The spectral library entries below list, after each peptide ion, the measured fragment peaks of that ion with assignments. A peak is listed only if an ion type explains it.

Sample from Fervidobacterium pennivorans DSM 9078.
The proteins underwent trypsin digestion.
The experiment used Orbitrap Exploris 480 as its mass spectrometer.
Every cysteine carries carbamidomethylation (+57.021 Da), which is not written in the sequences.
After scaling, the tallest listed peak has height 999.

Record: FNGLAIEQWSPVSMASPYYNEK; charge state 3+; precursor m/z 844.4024
120.081 433 imm F
129.102 238 y1-H2O
136.075 276 imm Y
147.113 130 y1
157.096 87 int(SP-CO)
159.091 506 imm W
169.133 450 int(PV-CO)
185.092 102 int(SP)
191.084 90 int(SM-CO)
197.128 263 int(PV)
219.080 118 int(SM)
233.128 97 int(PY-CO)
242.149 90 int(GLA)
258.108 120 int(EQ)
261.123 121 int(PY)
262.119 186 b2
266.150 322 int(SPV-H2O)
284.160 251 int(SPV)
285.157 120 int(NGL)
319.140 281 b3
356.191 85 int(NGLA)
371.193 112 int(IEQ)
390.197 272 y3
407.194 168 y6^2
415.196 87 b4-NH3
486.238 222 b5-NH3
503.264 119 b5
553.260 287 y4
573.269 113 int(PVSMAS)
599.315 141 b6-NH3
616.349 100 b6
667.268 99 int(PYYNE)
716.323 138 y5
728.355 82 b7-NH3
796.350 141 y6-NH3
813.375 999 y6
873.448 117 b8
900.409 756 y7
971.445 470 y8
1059.535 88 b9
1102.484 208 y9
1128.546 152 b10-H2O
1129.536 165 b10-NH3
1146.563 196 b10
1171.510 110 y10-H2O
1189.519 578 y10
1385.641 287 y12
1472.677 101 y13
Posterior probability: 99%

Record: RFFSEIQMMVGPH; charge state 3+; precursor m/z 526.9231
120.081 210 imm F
127.086 31 int(GP-CO)
155.081 40 int(GP)
156.076 340 y1
235.119 112 y2-H2O
242.150 42 int(IQ)
253.129 280 y2
292.139 42 y3-H2O
304.176 24 b2
310.150 469 y3
325.158 22 b5-H2O^2
409.219 285 y4
423.250 19 a3
451.243 57 b3
510.281 19 a4
520.267 79 b4-H2O
538.278 86 b4
540.259 191 y5
639.323 234 a5
649.315 19 b5-H2O
650.292 23 b5-NH3
667.318 999 b5
671.300 213 y6
752.409 99 a6
762.389 20 b6-H2O
780.403 240 b6
782.329 129 y7-NH3
799.362 51 y7
880.465 63 a7
908.459 212 b7
Posterior probability: 99%